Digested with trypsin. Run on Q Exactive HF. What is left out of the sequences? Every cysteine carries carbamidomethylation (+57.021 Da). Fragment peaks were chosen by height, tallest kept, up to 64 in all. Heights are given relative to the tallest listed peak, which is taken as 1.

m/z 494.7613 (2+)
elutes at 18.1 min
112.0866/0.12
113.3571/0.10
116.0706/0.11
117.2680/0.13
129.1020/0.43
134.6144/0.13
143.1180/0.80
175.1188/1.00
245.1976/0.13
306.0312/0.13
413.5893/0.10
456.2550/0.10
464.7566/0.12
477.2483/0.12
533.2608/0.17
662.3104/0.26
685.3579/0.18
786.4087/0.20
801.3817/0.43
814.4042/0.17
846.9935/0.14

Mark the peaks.
immonium R-NH3 112.0866
a2 143.1180
y1 175.1188
b4 456.2550
y4 533.2608
y5 662.3104
b6 685.3579
a7 786.4087
y6-NH3 801.3817
b7 814.4042

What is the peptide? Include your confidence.
#1 AVRETQER | 0.98